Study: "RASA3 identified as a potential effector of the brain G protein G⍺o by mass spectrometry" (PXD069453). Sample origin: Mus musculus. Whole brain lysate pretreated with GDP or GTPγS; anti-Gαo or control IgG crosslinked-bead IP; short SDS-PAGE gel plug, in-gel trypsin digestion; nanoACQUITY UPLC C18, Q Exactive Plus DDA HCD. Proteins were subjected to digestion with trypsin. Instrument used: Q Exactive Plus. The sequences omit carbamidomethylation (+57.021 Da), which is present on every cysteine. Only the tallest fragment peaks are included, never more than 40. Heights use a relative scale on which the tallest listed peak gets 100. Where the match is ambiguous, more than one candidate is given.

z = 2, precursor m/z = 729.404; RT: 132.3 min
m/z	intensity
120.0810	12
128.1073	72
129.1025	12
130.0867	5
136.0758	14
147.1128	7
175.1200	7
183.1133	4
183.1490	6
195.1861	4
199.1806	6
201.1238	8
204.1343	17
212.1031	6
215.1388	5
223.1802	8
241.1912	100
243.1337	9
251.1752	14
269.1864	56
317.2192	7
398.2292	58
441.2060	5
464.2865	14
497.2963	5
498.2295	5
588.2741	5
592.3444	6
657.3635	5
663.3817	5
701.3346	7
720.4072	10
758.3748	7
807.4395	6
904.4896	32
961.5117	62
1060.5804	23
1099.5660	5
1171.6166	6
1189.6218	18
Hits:
- [Acetyl]-LIEVGPSGAQFLGK: leaning
Neutral mass: 1456.793 Da
Annotation:
120.0810	12	immonium F
128.1073	72	a1
129.1025	12	y1-H2O
130.0867	5	y1-NH3
136.0758	14	n/a
147.1128	7	y1
175.1200	7	n/a
183.1133	4	n/a
183.1490	6	n/a
195.1861	4	n/a
199.1806	6	n/a
201.1238	8	n/a
204.1343	17	y2
212.1031	6	n/a
215.1388	5	internal IE-CO
223.1802	8	n/a
241.1912	100	a2
243.1337	9	internal IE
251.1752	14	b2-H2O
269.1864	56	b2
317.2192	7	y3
398.2292	58	b3
441.2060	5	n/a
464.2865	14	y4
497.2963	5	b4
498.2295	5	n/a
588.2741	5	internal PSGAQF
592.3444	6	y5
657.3635	5	n/a
663.3817	5	y6
701.3346	7	n/a
720.4072	10	y7
758.3748	7	n/a
807.4395	6	y8
904.4896	32	y9
961.5117	62	y10
1060.5804	23	y11
1099.5660	5	n/a
1171.6166	6	y12-H2O
1189.6218	18	y12